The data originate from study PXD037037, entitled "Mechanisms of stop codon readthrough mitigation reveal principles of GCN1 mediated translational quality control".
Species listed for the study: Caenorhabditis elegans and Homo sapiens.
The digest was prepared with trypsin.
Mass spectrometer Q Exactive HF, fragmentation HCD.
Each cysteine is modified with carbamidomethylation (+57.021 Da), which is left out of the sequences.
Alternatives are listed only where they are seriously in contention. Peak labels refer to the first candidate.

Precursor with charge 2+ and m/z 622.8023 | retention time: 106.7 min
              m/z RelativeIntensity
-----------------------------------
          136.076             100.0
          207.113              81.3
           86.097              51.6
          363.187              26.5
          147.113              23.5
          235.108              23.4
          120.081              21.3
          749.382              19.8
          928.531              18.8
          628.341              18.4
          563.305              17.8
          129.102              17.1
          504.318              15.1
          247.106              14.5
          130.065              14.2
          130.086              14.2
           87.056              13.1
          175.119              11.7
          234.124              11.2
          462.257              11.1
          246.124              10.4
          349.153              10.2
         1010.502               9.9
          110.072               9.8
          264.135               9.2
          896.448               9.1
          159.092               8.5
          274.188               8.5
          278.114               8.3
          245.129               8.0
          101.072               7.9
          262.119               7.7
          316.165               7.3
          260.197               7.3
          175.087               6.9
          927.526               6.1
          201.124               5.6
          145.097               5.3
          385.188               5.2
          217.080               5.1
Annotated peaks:
| m/z | ion |
|---|---|
| 147.113 | y1 |
| 363.187 | y3 |
| 462.257 | y4 |
| 563.305 | y5 |
| 749.382 | y6 |
| 896.448 | y7 |
| 1010.502 | y8 |
| 235.108 | b2 |
| 349.153 | b3 |
| 129.102 | y1-H2O |
| 130.086 | y1-NH3 |
| 207.113 | a2 |
| 201.124 | internal TV |
| 217.080 | internal SE |
| 234.124 | internal NF-CO |
| 262.119 | internal NF |
| 278.114 | internal YN |
| 87.056 | imm. N |
| 120.081 | imm. F |
| 136.076 | imm. Y |
| 159.092 | imm. W |
Proposed sequence: AYNFWTVSEK
Confidence in the match: very strong
Mods: none; Mass error: +2.2 ppm; Intensity explained: 65%; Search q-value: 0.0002; Precursor neutral mass: 1243.590 Da